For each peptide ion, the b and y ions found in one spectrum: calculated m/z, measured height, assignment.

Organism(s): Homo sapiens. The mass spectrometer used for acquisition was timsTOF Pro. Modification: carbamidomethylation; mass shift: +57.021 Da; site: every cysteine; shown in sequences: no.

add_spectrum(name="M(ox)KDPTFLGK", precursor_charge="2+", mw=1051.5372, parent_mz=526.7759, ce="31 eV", mz=[276.138, 317.218, 391.165, 464.287, 488.217, 565.334, 589.265, 662.387, 736.333, 777.414, 905.509], RelativeIntensity=[82, 68, 78, 62, 31, 44, 27, 100, 57, 81, 55], ann=["b2", "y3", "b3", "y4", "b4", "y5", "b5", "y6", "b6", "y7", "y8"])

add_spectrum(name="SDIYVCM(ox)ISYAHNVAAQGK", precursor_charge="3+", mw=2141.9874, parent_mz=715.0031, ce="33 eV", mz=[316.150, 403.230, 448.241, 474.267, 479.214, 529.773, 573.289, 573.336, 629.831, 687.378, 703.348, 738.313, 783.364, 824.437, 832.898, 885.348, 895.474, 914.429, 1028.485, 1058.538, 1145.570], RelativeIntensity=[86, 22, 42, 49, 55, 27, 18, 10, 62, 11, 32, 18, 85, 10, 100, 43, 10, 47, 9, 49, 9], ann=["b3", "y4", "y9++", "y5", "b4", "y10++", "y11++", "y6", "y12++", "y7", "y13++", "b6", "y14++", "y8", "y15++", "b7", "y9", "y16++", "y18++", "y10", "y11"])

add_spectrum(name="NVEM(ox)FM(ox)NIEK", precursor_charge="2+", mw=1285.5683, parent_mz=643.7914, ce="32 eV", mz=[214.119, 343.161, 490.197, 503.282, 637.265, 650.318, 797.386, 944.422, 1073.464, 1140.470, 1172.533], RelativeIntensity=[68, 90, 51, 30, 43, 38, 12, 99, 100, 28, 38], ann=["b2", "b3", "b4", "y4", "b5", "y5", "y6", "y7", "y8", "b9", "y9"])

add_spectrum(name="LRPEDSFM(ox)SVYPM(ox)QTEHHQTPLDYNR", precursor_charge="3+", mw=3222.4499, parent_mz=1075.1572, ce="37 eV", mz=[452.225, 567.252, 572.281, 611.315, 777.389, 941.929, 1386.623], RelativeIntensity=[50, 50, 82, 79, 100, 50, 46], ann=["y3", "y4", "y9++", "b5", "y6", "y15++", "b23++"])

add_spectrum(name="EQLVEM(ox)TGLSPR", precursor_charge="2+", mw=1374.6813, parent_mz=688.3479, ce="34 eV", mz=[258.108, 272.172, 359.204, 371.193, 470.261, 472.288, 529.309, 599.304, 630.357, 746.339, 777.392, 904.408, 906.435, 1005.503, 1118.587], RelativeIntensity=[73, 44, 61, 66, 59, 21, 46, 20, 77, 34, 54, 28, 100, 38, 9], ann=["b2", "y2", "y3", "b3", "b4", "y4", "y5", "b5", "y6", "b6", "y7", "b8", "y8", "y9", "y10"])

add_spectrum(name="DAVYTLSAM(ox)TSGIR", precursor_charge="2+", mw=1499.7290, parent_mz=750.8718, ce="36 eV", mz=[286.140, 345.224, 449.203, 533.304, 550.251, 663.335, 680.340, 750.367, 751.377, 821.404, 838.409, 951.493, 1052.541, 1215.604], RelativeIntensity=[57, 52, 63, 41, 11, 35, 75, 99, 53, 48, 100, 35, 45, 39], ann=["b3", "y3", "b4", "y5", "b5", "b6", "y6", "b7", "y7", "b8", "y8", "y9", "y10", "y11"])

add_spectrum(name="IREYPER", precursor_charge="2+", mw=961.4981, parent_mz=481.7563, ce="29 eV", mz=[270.192, 304.162, 399.235, 401.214, 562.298, 564.278, 659.351, 693.320, 788.394], RelativeIntensity=[74, 100, 38, 68, 51, 73, 12, 69, 44], ann=["b2", "y2", "b3", "y3", "b4", "y4", "b5", "y5", "b6"])

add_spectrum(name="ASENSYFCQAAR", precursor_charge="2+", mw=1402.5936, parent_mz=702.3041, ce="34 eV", mz=[246.156, 317.193, 402.162, 445.252, 489.194, 605.282, 752.351, 799.326, 915.414, 1002.446, 1116.489], RelativeIntensity=[91, 47, 15, 54, 61, 17, 100, 33, 69, 44, 15], ann=["y2", "y3", "b4", "y4", "b5", "y5", "y6", "b7", "y7", "y8", "y9"])

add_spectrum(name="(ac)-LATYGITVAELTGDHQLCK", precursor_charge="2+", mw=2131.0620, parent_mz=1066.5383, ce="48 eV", mz=[227.139, 328.187, 548.271, 548.286, 661.356, 685.345, 762.403, 857.393, 861.472, 932.509, 958.441, 1071.525, 1200.568, 1271.605], RelativeIntensity=[91, 100, 22, 75, 92, 41, 66, 49, 44, 41, 28, 33, 44, 27], ann=["b2", "b3", "b5", "y4", "b6", "y5", "b7", "y7", "b8", "b9", "y8", "y9", "y10", "y11"])

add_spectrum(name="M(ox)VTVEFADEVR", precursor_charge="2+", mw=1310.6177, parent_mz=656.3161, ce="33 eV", mz=[247.111, 274.187, 348.159, 403.230, 447.227, 518.257, 576.270, 589.294, 723.338, 736.362, 865.405, 964.473, 1065.521, 1164.589], RelativeIntensity=[27, 28, 42, 51, 14, 41, 38, 37, 12, 41, 100, 65, 67, 13], ann=["b2", "y2", "b3", "y3", "b4", "y4", "b5", "y5", "b6", "y6", "y7", "y8", "y9", "y10"])